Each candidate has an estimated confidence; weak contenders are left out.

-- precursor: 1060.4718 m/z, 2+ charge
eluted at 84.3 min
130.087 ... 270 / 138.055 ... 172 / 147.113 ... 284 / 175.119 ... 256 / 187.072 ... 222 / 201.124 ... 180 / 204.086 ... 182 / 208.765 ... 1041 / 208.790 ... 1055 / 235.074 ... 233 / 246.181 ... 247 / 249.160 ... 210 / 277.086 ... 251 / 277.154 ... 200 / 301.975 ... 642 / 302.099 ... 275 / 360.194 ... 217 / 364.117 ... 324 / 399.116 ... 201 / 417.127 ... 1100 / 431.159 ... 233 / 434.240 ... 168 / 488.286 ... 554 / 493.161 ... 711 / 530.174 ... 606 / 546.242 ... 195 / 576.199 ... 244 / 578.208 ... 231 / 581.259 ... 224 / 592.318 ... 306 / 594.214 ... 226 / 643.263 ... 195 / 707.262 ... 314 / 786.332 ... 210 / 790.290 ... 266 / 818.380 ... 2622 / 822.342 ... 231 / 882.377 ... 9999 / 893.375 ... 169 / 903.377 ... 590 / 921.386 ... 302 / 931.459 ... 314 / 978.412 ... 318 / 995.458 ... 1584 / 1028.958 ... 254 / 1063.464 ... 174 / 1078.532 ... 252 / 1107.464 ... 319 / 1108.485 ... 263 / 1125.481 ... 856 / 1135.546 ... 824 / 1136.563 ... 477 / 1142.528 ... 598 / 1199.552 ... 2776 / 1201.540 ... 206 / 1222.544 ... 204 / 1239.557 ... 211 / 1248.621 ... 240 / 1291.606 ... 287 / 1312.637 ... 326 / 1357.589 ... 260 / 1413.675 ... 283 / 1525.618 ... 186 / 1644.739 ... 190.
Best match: DVSM[Oxidation]EETLGFIPGM[Oxidation]ENYR
Confidence: 99%
Not ruled out: n/a
PTMs: oxidation on M4 and oxidation on M14
Chemical formula: C90H138N22O33S2
Monoisotopic mass: 2118.9238 Da
Mass error: +2.5 ppm
Matched intensity: 67%
Backbone bonds with an ion: 9 of 17
Residues the ladder does not order: D1-E5, P12-M14, E15-Y17
Annotation:
175.119 → y1+
235.074 → internal SM[Oxidation]
277.086 → internal M[Oxidation]E
364.117 → internal SM[Oxidation]E
431.159 → b4-H2O+
493.161 → internal SM[Oxidation]EE
578.208 → b5+
581.259 → y4+
707.262 → b6+
790.290 → b7-H2O+
818.380 → y7-CH4SO+
882.377 → y7+
903.377 → b8-H2O+
921.386 → b8+
931.459 → y8-CH4SO+
978.412 → b9+
995.458 → y8+
1078.532 → y9-CH4SO+
1107.464 → b10-H2O+
1125.481 → b10+
1135.546 → y10-CH4SO+
1142.528 → y9+
1199.552 → y10+
1312.637 → y11+
1413.675 → y12+

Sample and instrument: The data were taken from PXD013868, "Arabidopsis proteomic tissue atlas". The sample material stems from Arabidopsis thaliana. Conditions of this sample: strain: Columbia-0; genotype: wild type. Peptides were produced with trypsin as the protease. Data were collected with HCD fragmentation on Q Exactive HF.